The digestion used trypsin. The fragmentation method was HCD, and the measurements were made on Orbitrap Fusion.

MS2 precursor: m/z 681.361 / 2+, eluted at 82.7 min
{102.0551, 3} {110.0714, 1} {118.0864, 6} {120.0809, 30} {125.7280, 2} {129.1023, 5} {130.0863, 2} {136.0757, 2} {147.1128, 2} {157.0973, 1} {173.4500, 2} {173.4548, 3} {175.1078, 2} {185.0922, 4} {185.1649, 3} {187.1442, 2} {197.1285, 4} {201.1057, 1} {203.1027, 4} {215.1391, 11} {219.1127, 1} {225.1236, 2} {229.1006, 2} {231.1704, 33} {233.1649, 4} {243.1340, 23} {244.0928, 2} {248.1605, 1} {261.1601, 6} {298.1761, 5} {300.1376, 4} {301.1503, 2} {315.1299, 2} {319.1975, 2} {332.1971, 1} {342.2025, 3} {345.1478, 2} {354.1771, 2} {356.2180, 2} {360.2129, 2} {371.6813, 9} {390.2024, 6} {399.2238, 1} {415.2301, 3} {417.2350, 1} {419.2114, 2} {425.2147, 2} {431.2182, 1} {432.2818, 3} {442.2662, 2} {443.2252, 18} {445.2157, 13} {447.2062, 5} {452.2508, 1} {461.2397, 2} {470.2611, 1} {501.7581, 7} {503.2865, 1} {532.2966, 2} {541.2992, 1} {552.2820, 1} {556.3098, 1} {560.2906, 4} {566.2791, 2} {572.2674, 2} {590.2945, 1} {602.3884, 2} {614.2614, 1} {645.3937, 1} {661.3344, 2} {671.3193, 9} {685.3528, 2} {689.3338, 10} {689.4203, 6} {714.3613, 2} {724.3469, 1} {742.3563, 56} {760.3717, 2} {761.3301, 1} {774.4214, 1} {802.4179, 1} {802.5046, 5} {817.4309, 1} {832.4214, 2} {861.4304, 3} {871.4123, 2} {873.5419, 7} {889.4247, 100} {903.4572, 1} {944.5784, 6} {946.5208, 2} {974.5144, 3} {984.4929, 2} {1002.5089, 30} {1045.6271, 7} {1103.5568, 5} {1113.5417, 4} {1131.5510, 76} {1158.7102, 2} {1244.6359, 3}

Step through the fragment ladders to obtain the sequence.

Precursor m/z 681.361 at 2+ works out to 1360.707 Da neutral mass.

y series, read from the C-terminus, beginning at water plus a proton (19.018):
y1 118.0864: +99.0686 = V
y2 231.1704: +113.0840 = L/I
y3 360.2129: +129.0425 = E
Subtract the last y ion from the whole peptide (MH+): 1001.50 = an open gap

Start at 1.007 (a proton) and follow the b series from the N-terminus:
b? 301.1503: +300.1430 = an open gap
b? 443.2252: +142.0749 = perhaps A + A
b? 671.3193: +228.0941 = possibly D + L/I, or E + V, or M + P, or N + N (order not shown)
b? 742.3563: +71.0370 = A
b? 889.4247: +147.0684 = F
b? 1002.5089: +113.0842 = L/I
b? 1131.5510: +129.0421 = E
b? 1244.6359: +113.0849 = L/I
MH+ minus water minus the last b ion: 99.07 = V

That gives [300.1430][142.0749][228.0941]AFLELV; these steps do not settle the rest. L is written for L/I.

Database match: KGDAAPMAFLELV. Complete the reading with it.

The gap of 300.1430 is KGD, calculated 300.143.
The gap of 142.0749 is AA, calculated 142.074.
The gap of 228.0941 is PM, calculated 228.093.
Calculated mass 1360.706 Da; observed 1360.707 Da.

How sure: 99%
Ion assignments:
m/z 102.0551: imm E
m/z 118.0864: y1
m/z 120.0809: imm F
m/z 201.1057: internal-PM-28
m/z 215.1391: internal-LE-28
m/z 219.1127: internal-AF
m/z 225.1236: internal-LE-18
m/z 229.1006: internal-PM
m/z 231.1704: y2
m/z 233.1649: internal-FL-28
m/z 243.1340: internal-LE
m/z 244.0928: internal-GDA
m/z 261.1601: internal-FL
m/z 300.1376: internal-APM
m/z 301.1503: b3
m/z 315.1299: internal-GDAA
m/z 332.1971: internal-AFL
m/z 342.2025: y3-18
m/z 354.1771: b4-18
m/z 356.2180: internal-LEL
m/z 360.2129: y3
m/z 371.6813: b8^2
m/z 390.2024: internal-FLE
m/z 415.2301: a5
m/z 425.2147: b5-18
m/z 443.2252: b5
m/z 445.2157: b9^2
m/z 447.2062: internal-PMAF
m/z 461.2397: internal-AFLE
m/z 501.7581: b10^2
m/z 503.2865: internal-FLEL
m/z 560.2906: internal-PMAFL
m/z 566.2791: b11^2
m/z 671.3193: b7
m/z 689.3338: internal-PMAFLE
m/z 714.3613: a8
m/z 724.3469: b8-18
m/z 742.3563: b8
m/z 861.4304: a9
m/z 871.4123: b9-18
m/z 889.4247: b9
m/z 974.5144: a10
m/z 984.4929: b10-18
m/z 1002.5089: b10
m/z 1103.5568: a11
m/z 1113.5417: b11-18
m/z 1131.5510: b11
m/z 1244.6359: b12